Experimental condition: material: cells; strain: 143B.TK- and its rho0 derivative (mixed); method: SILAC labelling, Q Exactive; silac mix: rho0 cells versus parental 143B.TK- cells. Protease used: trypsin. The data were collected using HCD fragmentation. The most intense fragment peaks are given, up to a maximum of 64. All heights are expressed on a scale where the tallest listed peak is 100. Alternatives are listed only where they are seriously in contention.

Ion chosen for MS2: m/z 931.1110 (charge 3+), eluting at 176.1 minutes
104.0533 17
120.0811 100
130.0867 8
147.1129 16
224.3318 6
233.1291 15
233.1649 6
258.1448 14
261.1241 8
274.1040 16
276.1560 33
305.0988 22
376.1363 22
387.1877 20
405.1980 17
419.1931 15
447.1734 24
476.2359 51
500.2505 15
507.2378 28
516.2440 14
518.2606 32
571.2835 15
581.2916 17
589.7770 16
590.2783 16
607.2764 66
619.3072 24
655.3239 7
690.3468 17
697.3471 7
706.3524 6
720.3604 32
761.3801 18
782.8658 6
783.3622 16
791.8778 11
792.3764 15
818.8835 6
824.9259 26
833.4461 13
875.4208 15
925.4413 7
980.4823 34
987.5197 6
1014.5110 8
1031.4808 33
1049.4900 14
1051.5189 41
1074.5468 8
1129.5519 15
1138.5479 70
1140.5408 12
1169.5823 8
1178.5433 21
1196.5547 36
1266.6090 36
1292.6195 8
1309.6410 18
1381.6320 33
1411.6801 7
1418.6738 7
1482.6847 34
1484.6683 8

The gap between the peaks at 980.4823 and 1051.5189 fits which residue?
The residue matching the gap of 71.0366 is alanine (A), residue mass 71.0371.

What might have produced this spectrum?
1. PYGTVTAANSSFLTDGASAM(+15.99)LIMAEEK, probability 99%

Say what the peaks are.
* 104.05 = imm(M)
* 120.08 = imm(F)
* 130.09 = y_1-NH3
* 147.11 = y_1
* 233.13 = a_2
* 258.14 = y_2-H2O
* 261.12 = b_2
* 274.10 = internal TDG
* 276.16 = y_2
* 387.19 = y_3-H2O
* 405.20 = y_3
* 419.19 = b_4
* 476.24 = y_4
* 500.25 = b_5-H2O
* 518.26 = b_5
* 607.28 = y_5
* 619.31 = b_6
* 690.35 = b_7
* 720.36 = y_6
* 761.38 = b_8
* 833.45 = y_7
* 875.42 = b_9
* 925.44 = precursor-NH3 3+
* 980.48 = y_8
* 987.52 = y_9-CH4SO
* 1031.48 = b_11-H2O
* 1049.49 = b_11
* 1051.52 = y_9
* 1074.55 = y_10-CH4SO
* 1138.55 = y_10
* 1178.54 = b_12-H2O
* 1196.55 = b_12
* 1266.61 = y_12
* 1292.62 = b_13-NH3
* 1309.64 = b_13
* 1381.63 = y_13
* 1482.68 = y_14

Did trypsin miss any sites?
Count: 0.

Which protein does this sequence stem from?
Trifunctional enzyme subunit beta, mitochondrial (HADHB, P55084), residues 299 to 325.

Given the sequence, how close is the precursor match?
Using the theoretical m/z of 931.1103, one obtains an error of +0.7 ppm.

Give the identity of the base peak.
The ion observed at m/z 120.0811 is imm(F). It represents the immonium ion of phenylalanine.